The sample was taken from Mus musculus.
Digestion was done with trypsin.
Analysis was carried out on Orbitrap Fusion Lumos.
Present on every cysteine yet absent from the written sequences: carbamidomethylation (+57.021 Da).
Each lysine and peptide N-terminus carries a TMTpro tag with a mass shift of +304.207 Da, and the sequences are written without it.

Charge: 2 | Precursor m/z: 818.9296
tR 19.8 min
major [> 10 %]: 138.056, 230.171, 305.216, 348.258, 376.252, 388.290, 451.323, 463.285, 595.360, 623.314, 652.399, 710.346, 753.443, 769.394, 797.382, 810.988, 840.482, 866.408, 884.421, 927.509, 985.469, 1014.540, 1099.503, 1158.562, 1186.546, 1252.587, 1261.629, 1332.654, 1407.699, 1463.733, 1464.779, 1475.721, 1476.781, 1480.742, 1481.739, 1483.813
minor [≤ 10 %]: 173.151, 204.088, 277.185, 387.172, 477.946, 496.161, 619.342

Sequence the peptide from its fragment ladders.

Precursor at m/z 818.9296 and 2+, hence neutral mass 1635.845 Da.

Reading the y ions from the C-terminus, with water plus a proton (19.018) as the start:
y1 451.323: +432.305 = K(+304.21)
y? 652.399: +201.076 = a mass that would fit N + S
y? 753.443: +101.044 = T
y? 840.482: +87.039 = S
y? 927.509: +87.027 = S
y? 1014.540: +87.031 = S
From the final y ion to the full peptide (MH+): 622.31 = an open gap

b fragments, read from the N-terminus, starting with one proton (1.007):
b1 376.252: +375.245 = A with the terminal +304.21
b2 463.285: +87.033 = S
b3 623.314: +160.029 = C(+57.02)
b4 710.346: +87.032 = S
b5 797.382: +87.036 = S
b6 884.421: +87.039 = S
b7 985.469: +101.048 = T
b? 1099.503: +114.034 = a gap consistent with N, or G + G
b? 1186.546: +87.043 = S
How far from the last b ion to MH+ minus water? 432.30 = K(+304.21)

Partial sequence: ASCSSST[114.034 Da]SK.

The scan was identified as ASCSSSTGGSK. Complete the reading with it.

114.034 Da is GG, whose residues add up to 114.043.
The peptide's calculated mass is 1635.838 Da.

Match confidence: near certain
Ions assigned:
| m/z | ion |
|---|---|
| 305.216 | tag ion |
| 348.258 | a1 |
| 376.252 | b1 |
| 451.323 | y1 |
| 463.285 | b2 |
| 623.314 | b3 |
| 652.399 | y4 |
| 710.346 | b4 |
| 753.443 | y5 |
| 797.382 | b5 |
| 840.482 | y6 |
| 866.408 | b6-H2O |
| 884.421 | b6 |
| 927.509 | y7 |
| 985.469 | b7 |
| 1014.540 | y8 |
| 1099.503 | b9 |
| 1186.546 | b10 |